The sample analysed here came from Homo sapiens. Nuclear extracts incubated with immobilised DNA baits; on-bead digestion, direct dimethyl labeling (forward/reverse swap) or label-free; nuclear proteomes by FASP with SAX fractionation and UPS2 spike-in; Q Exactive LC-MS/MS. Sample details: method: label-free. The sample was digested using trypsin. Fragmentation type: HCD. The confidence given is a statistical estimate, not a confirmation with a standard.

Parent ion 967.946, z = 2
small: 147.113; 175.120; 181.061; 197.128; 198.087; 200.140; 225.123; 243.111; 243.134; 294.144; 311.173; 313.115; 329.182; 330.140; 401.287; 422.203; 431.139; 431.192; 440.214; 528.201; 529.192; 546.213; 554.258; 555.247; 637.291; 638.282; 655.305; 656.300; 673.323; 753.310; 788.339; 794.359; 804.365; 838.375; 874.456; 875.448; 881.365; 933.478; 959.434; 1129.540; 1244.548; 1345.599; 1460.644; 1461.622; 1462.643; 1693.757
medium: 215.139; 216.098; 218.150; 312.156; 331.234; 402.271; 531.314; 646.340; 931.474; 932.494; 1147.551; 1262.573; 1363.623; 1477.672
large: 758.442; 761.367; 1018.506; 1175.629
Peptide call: ELSQNTDESGLN(+0.98)DEAIAK
P(correct): 99%
Molecular formula: C78H127N21O36; Intensity explained: 70%; Bonds covered: 15 of 17; From protein: Replication factor C subunit 1 (RFC1, P35251); Residues: 188-205; Taxon: Homo sapiens; Precursor neutral mass: 1933.877 Da
Peak assignments: 147.11 y1; 198.09 SQ-H2O internal; 200.14 y2-H2O; 215.14 a2; 216.10 SQ internal; 218.15 y2; 225.12 b2-H2O; 243.11 QN internal; 243.13 b2; 311.17 LSQ-H2O internal; 312.16 b3-H2O; 329.18 LSQ internal; 330.14 SQN internal; 331.23 y3; 402.27 y4; 431.14 N(+0.98)DEA internal; 431.19 SQNT internal; 440.21 b4-H2O; 531.31 y5; 554.26 b5-H2O; 646.34 y6; 655.31 b6-H2O; 761.37 y7; 788.34 b7; 794.36 y15-H2O^2; 838.38 y16-NH3^2; 874.46 y8; 931.47 y9; 959.43 p-NH3^2; 1018.51 y10; 1129.54 y11-H2O; 1147.55 y11; 1262.57 y12; 1363.62 y13; 1460.64 y14-NH3; 1477.67 y14